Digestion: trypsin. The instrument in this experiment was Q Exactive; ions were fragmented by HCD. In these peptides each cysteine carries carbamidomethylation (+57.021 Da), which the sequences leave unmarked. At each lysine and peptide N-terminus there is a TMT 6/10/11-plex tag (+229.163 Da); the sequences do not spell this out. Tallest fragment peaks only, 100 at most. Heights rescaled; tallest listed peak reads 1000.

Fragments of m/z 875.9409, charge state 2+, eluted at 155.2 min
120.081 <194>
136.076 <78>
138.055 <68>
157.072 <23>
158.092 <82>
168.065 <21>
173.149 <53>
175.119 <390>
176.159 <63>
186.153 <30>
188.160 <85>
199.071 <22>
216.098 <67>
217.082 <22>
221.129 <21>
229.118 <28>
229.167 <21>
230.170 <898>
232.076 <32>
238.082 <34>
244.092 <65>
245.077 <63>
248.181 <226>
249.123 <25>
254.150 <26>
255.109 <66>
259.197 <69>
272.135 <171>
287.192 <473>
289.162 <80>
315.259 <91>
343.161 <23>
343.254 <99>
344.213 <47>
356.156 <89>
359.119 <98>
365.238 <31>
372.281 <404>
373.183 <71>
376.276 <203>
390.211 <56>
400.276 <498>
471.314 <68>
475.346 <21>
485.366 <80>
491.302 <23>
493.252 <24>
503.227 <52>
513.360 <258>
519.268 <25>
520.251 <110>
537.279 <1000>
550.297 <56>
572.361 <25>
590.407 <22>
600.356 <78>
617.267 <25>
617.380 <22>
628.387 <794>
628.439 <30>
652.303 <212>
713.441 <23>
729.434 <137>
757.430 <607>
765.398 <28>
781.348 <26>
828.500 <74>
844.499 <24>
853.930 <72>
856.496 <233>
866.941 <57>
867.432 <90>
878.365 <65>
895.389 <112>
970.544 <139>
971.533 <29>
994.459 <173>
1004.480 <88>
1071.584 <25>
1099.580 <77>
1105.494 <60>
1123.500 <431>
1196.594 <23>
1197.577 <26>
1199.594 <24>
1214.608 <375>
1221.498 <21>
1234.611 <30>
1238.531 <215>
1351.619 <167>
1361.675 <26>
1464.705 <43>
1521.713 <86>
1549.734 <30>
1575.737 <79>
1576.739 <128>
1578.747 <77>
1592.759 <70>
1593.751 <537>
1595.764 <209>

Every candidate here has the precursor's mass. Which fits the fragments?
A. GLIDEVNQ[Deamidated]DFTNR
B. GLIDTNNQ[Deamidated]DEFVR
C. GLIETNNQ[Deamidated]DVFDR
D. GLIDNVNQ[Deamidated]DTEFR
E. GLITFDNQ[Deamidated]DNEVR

A (GLIDEVNQ[Deamidated]DFTNR). Matched b and y ion counts: 22 for A, 12 for B, 9 for C, 11 for D and 9 for E.

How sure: very high, 99%
Annotation: [(120.081, "F immonium"), (158.092, "y_1-NH3+"), (175.119, "y_1+"), (216.098, "int TN"), (217.082, "int DE-CO"), (221.129, "int FT-CO"), (229.118, "int ID"), (230.170, "tag ion"), (244.092, "int NQ[Deamidated]"), (245.077, "int DE"), (249.123, "int FT"), (259.197, "a_1+"), (272.135, "y_2-NH3+"), (287.192, "b_1+"), (289.162, "y_2+"), (343.161, "int EVN"), (359.119, "int NQ[Deamidated]D"), (372.281, "a_2+"), (373.183, "y_3-NH3+"), (390.211, "y_3+"), (400.276, "b_2+"), (485.366, "a_3+"), (513.360, "b_3+"), (519.268, "y_4-H2O+"), (520.251, "y_4-NH3+"), (537.279, "y_4+"), (628.387, "b_4+"), (652.303, "y_5+"), (729.434, "a_5+"), (757.430, "b_5+"), (781.348, "y_6+"), (828.500, "a_6+"), (856.496, "b_6+"), (866.941, "p-H2O++"), (867.432, "p-NH3++"), (878.365, "y_7-NH3+"), (895.389, "y_7+"), (970.544, "b_7+"), (994.459, "y_8+"), (1071.584, "a_8+"), (1099.580, "b_8+"), (1105.494, "y_9-H2O+"), (1123.500, "y_9+"), (1196.594, "b_9-H2O+"), (1197.577, "b_9-NH3+"), (1214.608, "b_9+"), (1221.498, "y_10-NH3+"), (1238.531, "y_10+"), (1351.619, "y_11+"), (1361.675, "b_10+"), (1464.705, "y_12+")]